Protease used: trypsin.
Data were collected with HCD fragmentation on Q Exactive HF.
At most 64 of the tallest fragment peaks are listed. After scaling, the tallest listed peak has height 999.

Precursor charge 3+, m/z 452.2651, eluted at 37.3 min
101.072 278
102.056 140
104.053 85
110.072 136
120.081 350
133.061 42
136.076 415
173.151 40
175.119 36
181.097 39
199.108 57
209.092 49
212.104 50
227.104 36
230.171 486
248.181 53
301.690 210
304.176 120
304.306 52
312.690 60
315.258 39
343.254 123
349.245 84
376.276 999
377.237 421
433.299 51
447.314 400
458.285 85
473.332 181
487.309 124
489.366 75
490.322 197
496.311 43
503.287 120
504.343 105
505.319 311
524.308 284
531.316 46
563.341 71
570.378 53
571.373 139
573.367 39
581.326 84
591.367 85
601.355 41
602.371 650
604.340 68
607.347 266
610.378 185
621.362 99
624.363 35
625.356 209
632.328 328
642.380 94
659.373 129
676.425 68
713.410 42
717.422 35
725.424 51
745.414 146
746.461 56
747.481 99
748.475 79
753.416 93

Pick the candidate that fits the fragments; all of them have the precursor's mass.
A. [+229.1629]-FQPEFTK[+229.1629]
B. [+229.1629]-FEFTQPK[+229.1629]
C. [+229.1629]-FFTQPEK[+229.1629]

Select C ([+229.1629]-FFTQPEK[+229.1629]). Counting the matched b and y ions gives 2 for A, 3 for B and 8 for C.

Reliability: 95%
Interpreted peaks: 376.276 is y1+ | 505.319 is y2+ | 602.371 is y3+ | 301.690 is y3++ | 377.237 is b1+ | 524.308 is b2+ | 625.356 is b3+ | 753.416 is b4+ | 487.309 is y2-H2O+ | 713.410 is y4-NH3+ | 607.347 is b3-H2O+ | 349.245 is a1+ | 496.311 is a2+ | 725.424 is a4+ | 199.108 is int. PE-CO | 209.092 is int. PE-H2O | 227.104 is int. PE | 101.072 is imm(Q) | 102.056 is imm(E) | 120.081 is imm(F) | 230.171 is whole tag